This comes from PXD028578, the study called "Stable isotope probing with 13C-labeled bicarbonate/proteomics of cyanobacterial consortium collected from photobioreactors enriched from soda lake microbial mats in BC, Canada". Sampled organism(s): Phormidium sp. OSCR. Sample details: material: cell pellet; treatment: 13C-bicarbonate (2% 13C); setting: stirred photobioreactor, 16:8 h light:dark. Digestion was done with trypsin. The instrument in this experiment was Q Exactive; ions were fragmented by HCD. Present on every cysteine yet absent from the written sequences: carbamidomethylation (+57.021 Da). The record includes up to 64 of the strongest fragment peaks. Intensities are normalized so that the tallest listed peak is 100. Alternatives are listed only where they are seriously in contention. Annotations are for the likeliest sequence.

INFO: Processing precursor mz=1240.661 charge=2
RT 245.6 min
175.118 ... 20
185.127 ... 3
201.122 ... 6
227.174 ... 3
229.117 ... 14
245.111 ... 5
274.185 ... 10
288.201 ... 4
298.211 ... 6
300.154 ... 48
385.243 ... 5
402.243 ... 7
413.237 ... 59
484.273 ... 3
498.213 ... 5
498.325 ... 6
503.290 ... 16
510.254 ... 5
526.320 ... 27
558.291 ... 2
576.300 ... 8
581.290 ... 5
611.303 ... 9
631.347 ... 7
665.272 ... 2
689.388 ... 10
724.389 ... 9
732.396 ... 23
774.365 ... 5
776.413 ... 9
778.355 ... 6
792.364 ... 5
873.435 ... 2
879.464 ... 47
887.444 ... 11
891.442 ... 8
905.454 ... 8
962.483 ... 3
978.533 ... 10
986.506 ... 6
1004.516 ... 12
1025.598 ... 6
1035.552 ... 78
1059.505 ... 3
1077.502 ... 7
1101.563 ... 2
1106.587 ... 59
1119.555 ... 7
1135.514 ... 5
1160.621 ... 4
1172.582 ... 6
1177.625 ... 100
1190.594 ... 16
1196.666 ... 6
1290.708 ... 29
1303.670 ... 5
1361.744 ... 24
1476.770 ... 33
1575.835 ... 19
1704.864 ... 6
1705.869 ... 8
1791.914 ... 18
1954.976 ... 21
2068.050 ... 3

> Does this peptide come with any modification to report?
No, none.

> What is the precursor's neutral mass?
Computed: 2479.307 Da. Method: (m/z − 1.00728) × 2.

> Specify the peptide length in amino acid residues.
It contains 23 residues.

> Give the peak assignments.
175.118 is y1+, 274.185 is y2+, 402.243 is y3+, 503.290 is y4+, 631.347 is y5+, 732.396 is y6+, 879.464 is y7+, 978.533 is y8+, 1035.552 is y9+, 1106.587 is y10+, 1177.625 is y11+, 1290.708 is y12+, 1361.744 is y13+, 1476.770 is y14+, 1575.835 is y15+, 1791.914 is y17+, 1954.976 is y18+, 2068.050 is y19+, 229.117 is b2+, 300.154 is b3+, 413.237 is b4+, 526.320 is b5+, 689.388 is b6+, 776.413 is b7+, 905.454 is b8+, 1004.516 is b9+, 1119.555 is b10+, 1190.594 is b11+, 1303.670 is b12+, 887.444 is b8-H2O+, 986.506 is b9-H2O+, 1172.582 is b11-H2O+, 201.122 is a2+, 385.243 is a4+, 498.325 is a5+, 185.127 is LA internal, 227.174 is LI internal, 298.211 is LAL internal

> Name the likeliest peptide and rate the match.
DLALIYSEVDAIAAGVFTQTQVR
Confidence: 99%

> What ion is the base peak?
The peak at m/z 1177.625 belongs to y11+, i.e. the last 11 residues (AAGVFTQTQVR), charge 1+.

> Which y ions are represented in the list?
y1, y2, y3, y4, y5, y6, y7, y8, y9, y10, y11, y12, y13, y14, y15, y17, y18 and y19.

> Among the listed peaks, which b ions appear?
b2, b3, b4, b5, b6, b7, b8, b9, b10, b11 and b12.